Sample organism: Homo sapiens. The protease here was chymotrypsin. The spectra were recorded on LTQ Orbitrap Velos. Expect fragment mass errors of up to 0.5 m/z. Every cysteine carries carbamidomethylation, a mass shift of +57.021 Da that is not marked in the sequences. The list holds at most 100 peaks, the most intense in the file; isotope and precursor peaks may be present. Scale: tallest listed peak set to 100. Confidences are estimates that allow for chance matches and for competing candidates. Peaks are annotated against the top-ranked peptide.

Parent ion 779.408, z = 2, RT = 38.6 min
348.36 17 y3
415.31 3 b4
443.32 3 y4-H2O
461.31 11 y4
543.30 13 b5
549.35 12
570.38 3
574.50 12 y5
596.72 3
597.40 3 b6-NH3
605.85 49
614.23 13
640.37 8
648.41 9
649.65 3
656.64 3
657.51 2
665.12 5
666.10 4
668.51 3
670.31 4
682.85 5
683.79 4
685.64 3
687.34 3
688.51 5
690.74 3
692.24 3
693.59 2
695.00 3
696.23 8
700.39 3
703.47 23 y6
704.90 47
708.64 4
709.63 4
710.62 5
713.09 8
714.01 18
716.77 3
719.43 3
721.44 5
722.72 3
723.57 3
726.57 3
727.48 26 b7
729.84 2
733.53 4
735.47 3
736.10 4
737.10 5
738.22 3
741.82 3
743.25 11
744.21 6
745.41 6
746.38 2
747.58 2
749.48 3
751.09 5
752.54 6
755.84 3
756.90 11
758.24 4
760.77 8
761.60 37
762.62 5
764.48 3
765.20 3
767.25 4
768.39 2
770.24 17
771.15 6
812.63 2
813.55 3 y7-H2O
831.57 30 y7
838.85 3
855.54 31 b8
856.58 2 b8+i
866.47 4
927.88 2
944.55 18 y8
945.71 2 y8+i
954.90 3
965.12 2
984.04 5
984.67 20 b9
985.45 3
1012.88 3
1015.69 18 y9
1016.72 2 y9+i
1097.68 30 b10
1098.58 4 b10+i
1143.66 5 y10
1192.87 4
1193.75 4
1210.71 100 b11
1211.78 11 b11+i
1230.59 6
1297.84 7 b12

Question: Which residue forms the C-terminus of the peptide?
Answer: It is leucine or isoleucine (L/I).

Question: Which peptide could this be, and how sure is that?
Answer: AQQSQALQELISEL
Estimated probability: 99%

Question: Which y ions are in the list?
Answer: y3, y4, y5, y6, y7, y8, y9 and y10.

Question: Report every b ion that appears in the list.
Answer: b4, b5, b7, b8, b9, b10, b11 and b12.